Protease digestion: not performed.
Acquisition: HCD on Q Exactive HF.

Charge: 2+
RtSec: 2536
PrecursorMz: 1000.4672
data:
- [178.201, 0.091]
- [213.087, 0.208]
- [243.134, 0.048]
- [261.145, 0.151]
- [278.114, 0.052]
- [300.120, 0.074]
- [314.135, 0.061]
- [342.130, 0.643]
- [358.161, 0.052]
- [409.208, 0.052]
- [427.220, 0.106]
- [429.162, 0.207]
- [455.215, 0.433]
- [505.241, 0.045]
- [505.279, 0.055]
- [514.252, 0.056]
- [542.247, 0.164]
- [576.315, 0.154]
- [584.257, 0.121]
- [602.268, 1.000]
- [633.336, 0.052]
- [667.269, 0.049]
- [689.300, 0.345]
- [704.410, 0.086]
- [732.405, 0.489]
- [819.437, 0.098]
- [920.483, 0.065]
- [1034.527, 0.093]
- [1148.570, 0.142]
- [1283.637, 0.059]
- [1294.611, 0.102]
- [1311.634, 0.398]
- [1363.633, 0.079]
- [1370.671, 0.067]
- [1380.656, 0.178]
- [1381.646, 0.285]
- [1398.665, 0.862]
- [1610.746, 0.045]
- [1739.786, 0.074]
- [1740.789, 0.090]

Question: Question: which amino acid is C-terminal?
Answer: Residue: glutamate (E).

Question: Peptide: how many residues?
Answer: The peptide is 18 residues long.

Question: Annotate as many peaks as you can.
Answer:
- 261.145: y2 +LE
- 602.268: y5 +PDE
- 689.300: y6 +S
- 505.279: b4
- 576.315: b5 +A
- 633.336: b6 +G
- 732.405: b7 +V
- 819.437: b8 +S
- 920.483: b9 +T
- 1034.527: b10 +N
- 1148.570: b11 +N
- 1311.634: b12 +Y
- 1398.665: b13 +S
- 1610.746: b15 +PD
- 1739.786: b16 +E
- 243.134: y2-H2O
- 584.257: y5-H2O
- 1294.611: b12-NH3
- 1380.656: b13-H2O
- 1381.646: b13-NH3
- 704.410: a7
- 1283.637: a12
- 1370.671: a13
- 213.087: int. PD
- 278.114: int. NY
- 300.120: int. SPD
- 342.130: int. PDE
- 358.161: int. DEL
- 429.162: int. SPDE
- 455.215: int. PDEL
- 1740.789: b16 13C

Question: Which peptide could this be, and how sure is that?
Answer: KVNYAGVSTNNYSPDELE
Probability: 0.99

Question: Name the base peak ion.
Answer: The peak at m/z 602.268 is y5: the last 5 residues (PDELE), charge 1+.